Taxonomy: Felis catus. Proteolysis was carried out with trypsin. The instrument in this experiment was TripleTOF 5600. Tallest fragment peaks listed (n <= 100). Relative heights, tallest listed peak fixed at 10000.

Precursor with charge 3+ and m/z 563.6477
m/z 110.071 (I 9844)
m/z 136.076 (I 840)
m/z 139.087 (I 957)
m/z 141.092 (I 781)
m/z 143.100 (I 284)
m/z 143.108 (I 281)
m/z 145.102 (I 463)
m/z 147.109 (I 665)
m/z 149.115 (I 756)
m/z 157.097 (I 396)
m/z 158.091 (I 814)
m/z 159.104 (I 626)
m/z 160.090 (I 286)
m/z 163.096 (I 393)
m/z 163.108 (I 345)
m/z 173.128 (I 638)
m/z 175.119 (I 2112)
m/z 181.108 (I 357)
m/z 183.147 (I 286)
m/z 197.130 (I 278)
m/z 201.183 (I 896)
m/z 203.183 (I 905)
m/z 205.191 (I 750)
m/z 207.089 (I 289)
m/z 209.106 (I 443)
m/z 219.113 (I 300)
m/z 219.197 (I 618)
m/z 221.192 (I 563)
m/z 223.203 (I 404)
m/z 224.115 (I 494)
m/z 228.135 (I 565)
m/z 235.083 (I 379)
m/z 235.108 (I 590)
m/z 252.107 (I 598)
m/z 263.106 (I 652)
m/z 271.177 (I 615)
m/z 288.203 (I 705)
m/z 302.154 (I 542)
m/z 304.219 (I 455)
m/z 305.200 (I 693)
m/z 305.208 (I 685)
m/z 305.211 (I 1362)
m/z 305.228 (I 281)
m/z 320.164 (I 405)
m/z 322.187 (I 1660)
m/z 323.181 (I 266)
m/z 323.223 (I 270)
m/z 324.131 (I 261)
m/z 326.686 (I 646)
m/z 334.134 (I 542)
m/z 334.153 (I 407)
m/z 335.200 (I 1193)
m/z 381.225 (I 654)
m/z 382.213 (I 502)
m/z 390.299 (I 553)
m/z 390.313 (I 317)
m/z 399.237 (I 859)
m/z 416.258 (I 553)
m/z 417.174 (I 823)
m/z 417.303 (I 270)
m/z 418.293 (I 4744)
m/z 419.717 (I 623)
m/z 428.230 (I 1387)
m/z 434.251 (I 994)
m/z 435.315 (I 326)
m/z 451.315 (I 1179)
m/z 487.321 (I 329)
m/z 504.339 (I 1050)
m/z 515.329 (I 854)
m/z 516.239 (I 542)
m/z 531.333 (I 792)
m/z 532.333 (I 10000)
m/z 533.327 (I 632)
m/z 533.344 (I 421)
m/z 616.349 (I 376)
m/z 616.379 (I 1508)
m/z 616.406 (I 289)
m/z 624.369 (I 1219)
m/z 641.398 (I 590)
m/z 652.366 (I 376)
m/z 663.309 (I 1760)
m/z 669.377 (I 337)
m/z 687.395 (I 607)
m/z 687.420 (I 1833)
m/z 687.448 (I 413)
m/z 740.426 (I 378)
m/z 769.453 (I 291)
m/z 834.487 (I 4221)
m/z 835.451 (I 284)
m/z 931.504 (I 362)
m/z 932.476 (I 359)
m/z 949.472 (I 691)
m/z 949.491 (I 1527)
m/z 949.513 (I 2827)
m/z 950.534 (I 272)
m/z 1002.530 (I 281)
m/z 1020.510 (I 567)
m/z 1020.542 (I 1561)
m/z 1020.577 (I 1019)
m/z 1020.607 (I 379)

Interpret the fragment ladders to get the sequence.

For precursor m/z 563.6477 and charge 3+: neutral mass 1687.921 Da.

The y-ion series, read from the C-terminus, with a start of 19.018 (water plus a proton):
y1 175.119: +156.101 = R
y2 288.203: +113.084 = L/I
y3 416.258: +128.055 = Q
y4 515.329: +99.071 = V
y5 616.379: +101.050 = T
y6 687.420: +71.041 = A
y7 834.487: +147.067 = F
y8 949.513: +115.026 = D
y9 1020.542: +71.029 = A
From the last y ion to the whole peptide (MH+): 668.39 = a gap (residues unknown)

Start at 1.007 (a proton) and follow the b series from the N-terminus:
b1 418.293: +417.286 = L/I with the terminal +304.21
b2 532.333: +114.040 = N
b4 740.426: +208.093 = a gap, perhaps A + H
b6 1002.530: +262.104 = a gap, perhaps D + F

b 532.333 plus y 1020.542 differs from the neutral mass plus two protons by 137.06 = H

The spectrum matches [+304.2054]-INHADFATVQLR, whose calculated mass is 1687.931 Da. Telling L from I takes more than these masses.

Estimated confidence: almost certain
What each peak is: 110.07 is immonium H, 158.09 is y1-NH3, 175.12 is y1, 219.11 is FA internal, 224.12 is NH-CO internal, 228.14 is VQ internal, 252.11 is NH internal, 271.18 is y2-NH3, 288.20 is y2, 305.21 is intact tag, 324.13 is HAD internal, 326.69 is b3-NH3(2+), 335.20 is b3(2+), 390.30 is a1, 399.24 is y3-NH3, 416.26 is y3, 418.29 is b1, 419.72 is b5-NH3(2+), 428.23 is b5(2+), 504.34 is a2, 515.33 is y4, 532.33 is b2, 616.38 is y5, 641.40 is a3, 652.37 is b3-NH3, 687.42 is y6, 740.43 is b4, 834.49 is y7, 931.50 is y8-H2O, 932.48 is y8-NH3, 949.51 is y8, 1002.53 is b6, 1020.54 is y9